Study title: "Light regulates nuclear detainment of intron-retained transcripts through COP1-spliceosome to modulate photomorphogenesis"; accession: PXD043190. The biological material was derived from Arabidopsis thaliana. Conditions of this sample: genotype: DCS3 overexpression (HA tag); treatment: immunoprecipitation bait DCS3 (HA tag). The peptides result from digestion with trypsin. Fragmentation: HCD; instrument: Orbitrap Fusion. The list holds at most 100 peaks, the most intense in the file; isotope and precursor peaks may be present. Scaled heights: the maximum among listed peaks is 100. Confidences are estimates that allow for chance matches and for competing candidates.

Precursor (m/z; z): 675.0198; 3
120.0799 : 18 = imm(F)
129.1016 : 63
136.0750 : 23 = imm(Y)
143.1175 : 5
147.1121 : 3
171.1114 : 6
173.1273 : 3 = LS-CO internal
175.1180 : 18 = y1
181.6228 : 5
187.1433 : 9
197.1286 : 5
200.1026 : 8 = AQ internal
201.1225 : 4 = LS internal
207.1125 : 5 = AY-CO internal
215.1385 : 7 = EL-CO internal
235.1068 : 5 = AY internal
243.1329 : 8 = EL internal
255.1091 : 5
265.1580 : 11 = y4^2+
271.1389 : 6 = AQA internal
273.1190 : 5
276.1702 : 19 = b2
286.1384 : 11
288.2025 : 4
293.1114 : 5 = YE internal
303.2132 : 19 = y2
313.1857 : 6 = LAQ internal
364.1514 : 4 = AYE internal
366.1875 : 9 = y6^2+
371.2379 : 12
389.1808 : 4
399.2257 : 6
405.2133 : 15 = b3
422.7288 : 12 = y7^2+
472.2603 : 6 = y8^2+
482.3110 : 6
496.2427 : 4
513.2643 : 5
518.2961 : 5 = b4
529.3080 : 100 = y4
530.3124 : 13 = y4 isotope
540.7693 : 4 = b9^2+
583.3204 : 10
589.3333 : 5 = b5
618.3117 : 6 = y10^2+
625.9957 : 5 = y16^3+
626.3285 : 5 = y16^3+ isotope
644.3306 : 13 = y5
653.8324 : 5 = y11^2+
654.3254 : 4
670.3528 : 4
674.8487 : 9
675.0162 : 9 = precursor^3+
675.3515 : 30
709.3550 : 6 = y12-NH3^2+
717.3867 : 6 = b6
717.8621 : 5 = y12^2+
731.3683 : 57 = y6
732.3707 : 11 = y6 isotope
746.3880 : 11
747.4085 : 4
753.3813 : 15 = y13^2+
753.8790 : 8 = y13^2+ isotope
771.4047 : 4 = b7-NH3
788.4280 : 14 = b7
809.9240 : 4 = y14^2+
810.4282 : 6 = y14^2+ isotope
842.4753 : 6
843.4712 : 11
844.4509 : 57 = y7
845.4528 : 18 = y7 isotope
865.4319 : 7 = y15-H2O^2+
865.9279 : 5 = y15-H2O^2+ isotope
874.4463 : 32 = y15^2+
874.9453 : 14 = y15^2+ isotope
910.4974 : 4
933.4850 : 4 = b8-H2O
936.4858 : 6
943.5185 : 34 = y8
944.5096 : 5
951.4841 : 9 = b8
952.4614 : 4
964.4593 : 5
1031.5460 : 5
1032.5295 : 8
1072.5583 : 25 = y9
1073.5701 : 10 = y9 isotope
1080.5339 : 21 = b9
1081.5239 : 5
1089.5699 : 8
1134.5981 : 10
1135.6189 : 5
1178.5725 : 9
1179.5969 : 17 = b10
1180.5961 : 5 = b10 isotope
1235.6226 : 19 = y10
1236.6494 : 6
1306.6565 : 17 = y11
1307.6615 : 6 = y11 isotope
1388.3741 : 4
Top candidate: FKELAQAYEVLSDPEKR
How sure: almost certain
Modifications: none; Elemental formula: C91H143N23O29; Error: -2.3 ppm; Share of listed intensity explained: 71%; Backbone bonds with an ion: 15 of 16; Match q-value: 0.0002; Measured neutral mass: 2022.038 Da